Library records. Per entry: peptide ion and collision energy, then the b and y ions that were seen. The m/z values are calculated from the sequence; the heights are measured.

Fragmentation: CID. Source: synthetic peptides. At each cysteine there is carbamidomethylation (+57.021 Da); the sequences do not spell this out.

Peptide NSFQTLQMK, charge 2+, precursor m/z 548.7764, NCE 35
[982.503,20] y8,
[950.440,170] b8,
[895.471,909] y7,
[819.400,230] b7,
[748.402,999] y6,
[691.341,160] b6,
[620.344,559] y5,
[578.257,80] b5,
[519.296,250] y4,
[491.755,190] y8++,
[477.209,150] b4,
[448.239,350] y7++,
[406.212,390] y3,
[374.705,20] y6++,
[349.151,420] b3,
[310.675,150] y5++,
[278.153,240] y2,
[260.152,30] y4++,
[202.082,200] b2

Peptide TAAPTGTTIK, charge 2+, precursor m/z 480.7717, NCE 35
[814.430,20] b9,
[788.451,549] y8,
[717.414,999] y7,
[620.361,20] y6,
[519.314,20] y5,
[462.292,20] y4,
[394.729,699] y8++,
[359.211,310] y7++,
[244.129,370] b3,
[173.092,330] b2

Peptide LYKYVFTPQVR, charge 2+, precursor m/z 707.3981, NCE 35
[1239.677,50] b10,
[1140.609,10] b9,
[1137.641,70] y9,
[1009.547,999] y8,
[915.497,240] b7,
[846.483,879] y7,
[814.450,200] b6,
[747.415,969] y6,
[667.381,490] b5,
[650.856,120] y10++,
[600.346,340] y5,
[570.808,10] b9++,
[569.324,949] y9++,
[568.313,480] b4,
[499.299,370] y4,
[405.250,100] b3,
[277.155,20] b2,
[274.187,20] y2

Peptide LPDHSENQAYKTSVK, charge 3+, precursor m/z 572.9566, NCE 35
[1155.506,103] b10,
[992.443,77] b9,
[921.406,77] b8,
[802.389,615] y14++,
[796.456,205] y7,
[793.348,154] b7,
[785.878,359] b14++,
[753.863,769] y13++,
[736.344,128] b13++,
[725.419,461] y6,
[696.349,999] y12++,
[679.305,77] b6,
[627.820,384] y11++,
[584.304,26] y10++,
[562.356,179] y5,
[519.783,179] y9++,
[496.725,256] b9++,
[463.230,77] b4,
[461.207,103] b8++,
[434.261,128] y4,
[398.732,77] y7++,
[363.213,51] y6++,
[326.171,128] b3,
[211.144,51] b2

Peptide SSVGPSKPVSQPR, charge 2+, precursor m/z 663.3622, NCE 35
[1151.605,10] b12,
[1054.553,40] b11,
[1052.585,110] y10,
[995.563,170] y9,
[898.510,40] y8,
[839.462,20] b9,
[811.478,80] y7,
[683.383,999] y6,
[643.341,50] b7,
[619.846,40] y12++,
[586.331,20] y5,
[576.330,290] y11++,
[526.796,400] y10++,
[515.246,10] b6,
[498.285,170] y9++,
[487.262,70] y4,
[406.243,30] y7++,
[400.230,20] y3,
[370.701,60] b8++,
[272.172,40] y2

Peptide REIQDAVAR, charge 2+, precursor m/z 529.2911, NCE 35
[901.474,110] y8,
[883.463,180] b8,
[812.426,150] b7,
[772.431,100] y7,
[713.358,100] b6,
[659.347,30] y6,
[642.321,909] b5,
[451.241,70] y8++,
[416.262,999] y4,
[406.717,20] b7++,
[399.235,60] b3,
[357.182,10] b6++,
[345.224,20] y3,
[286.151,40] b2,
[246.156,20] y2,
[175.119,100] y1